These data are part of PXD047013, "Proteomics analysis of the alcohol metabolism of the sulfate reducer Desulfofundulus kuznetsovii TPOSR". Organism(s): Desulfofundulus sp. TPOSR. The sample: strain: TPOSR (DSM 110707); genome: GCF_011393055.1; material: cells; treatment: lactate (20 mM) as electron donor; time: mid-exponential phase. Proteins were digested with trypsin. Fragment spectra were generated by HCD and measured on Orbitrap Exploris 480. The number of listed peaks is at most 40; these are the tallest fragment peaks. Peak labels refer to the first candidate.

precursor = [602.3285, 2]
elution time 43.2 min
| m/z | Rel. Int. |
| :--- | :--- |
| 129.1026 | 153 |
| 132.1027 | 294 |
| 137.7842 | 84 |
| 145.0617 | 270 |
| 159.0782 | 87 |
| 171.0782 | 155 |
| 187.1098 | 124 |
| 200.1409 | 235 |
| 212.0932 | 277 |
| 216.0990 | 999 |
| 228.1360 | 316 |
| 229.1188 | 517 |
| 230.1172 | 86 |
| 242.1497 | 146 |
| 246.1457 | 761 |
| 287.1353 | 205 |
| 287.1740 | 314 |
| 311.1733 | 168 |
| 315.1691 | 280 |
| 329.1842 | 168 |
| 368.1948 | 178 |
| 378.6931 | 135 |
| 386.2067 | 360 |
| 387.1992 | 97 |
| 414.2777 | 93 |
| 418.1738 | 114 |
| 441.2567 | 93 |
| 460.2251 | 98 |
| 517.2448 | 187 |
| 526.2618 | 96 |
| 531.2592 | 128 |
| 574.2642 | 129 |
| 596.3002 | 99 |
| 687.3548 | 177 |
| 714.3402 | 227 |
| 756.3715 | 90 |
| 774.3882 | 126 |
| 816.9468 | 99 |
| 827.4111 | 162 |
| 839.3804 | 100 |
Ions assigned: 132.1027 -> y1, 145.0617 -> b2, 159.0782 -> SA internal, 216.0990 -> b3, 228.1360 -> y2-H2O, 229.1188 -> y2-NH3, 242.1497 -> AVA internal, 246.1457 -> y2, 287.1740 -> a4, 315.1691 -> b4, 329.1842 -> GLSA internal, 368.1948 -> b5-H2O, 386.2067 -> b5, 517.2448 -> b6, 574.2642 -> b7, 687.3548 -> b8, 756.3715 -> b9-H2O, 774.3882 -> b9, 827.4111 -> b10-H2O
Proposed peptide: SGAVAMGLSAINL [firm]
Modified residues: none | Theoretical neutral mass: 1202.6329 Da | Precursor mass error: +7.9 ppm | Bond coverage: 10 of 12 | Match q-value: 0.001 | Observed mass: 1202.642 Da | Stretches of unproven order: S1-G2, A10-I11